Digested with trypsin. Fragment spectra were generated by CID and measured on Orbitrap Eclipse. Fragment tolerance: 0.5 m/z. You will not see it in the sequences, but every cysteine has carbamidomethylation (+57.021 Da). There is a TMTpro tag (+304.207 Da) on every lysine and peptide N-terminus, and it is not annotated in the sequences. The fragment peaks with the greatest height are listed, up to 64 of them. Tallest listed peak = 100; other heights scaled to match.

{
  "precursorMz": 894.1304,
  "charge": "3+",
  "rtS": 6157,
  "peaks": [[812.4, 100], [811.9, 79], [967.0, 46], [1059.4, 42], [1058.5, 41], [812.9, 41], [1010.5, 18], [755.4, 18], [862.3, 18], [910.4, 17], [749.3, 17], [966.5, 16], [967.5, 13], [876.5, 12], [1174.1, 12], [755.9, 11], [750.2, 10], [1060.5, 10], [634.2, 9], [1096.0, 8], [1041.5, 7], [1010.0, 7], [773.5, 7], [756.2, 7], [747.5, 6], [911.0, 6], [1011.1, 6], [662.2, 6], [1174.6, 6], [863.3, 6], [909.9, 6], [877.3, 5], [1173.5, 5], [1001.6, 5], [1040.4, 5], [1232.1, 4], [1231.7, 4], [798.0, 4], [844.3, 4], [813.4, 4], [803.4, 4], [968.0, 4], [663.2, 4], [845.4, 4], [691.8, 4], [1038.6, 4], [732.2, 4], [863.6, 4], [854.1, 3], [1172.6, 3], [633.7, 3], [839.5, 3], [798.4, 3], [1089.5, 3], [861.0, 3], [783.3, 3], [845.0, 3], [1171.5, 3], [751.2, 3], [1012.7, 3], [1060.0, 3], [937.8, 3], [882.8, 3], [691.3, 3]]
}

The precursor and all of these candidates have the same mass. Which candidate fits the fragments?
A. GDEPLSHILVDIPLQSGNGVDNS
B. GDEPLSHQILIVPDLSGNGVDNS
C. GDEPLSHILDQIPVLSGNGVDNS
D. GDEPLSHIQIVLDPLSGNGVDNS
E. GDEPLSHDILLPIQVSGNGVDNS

(C)

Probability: 99%
Annotation:
b9²⁺ 634.2
y7 662.2
y8 749.3
y8 isotope 750.2
b11²⁺ 755.4
b12²⁺ 812.4
y9 862.3
y9 isotope 863.3
b14²⁺ 910.4
b15²⁺ 967.0
b16²⁺ 1010.5
y11 1058.5
y12 1171.5
b20²⁺ 1174.1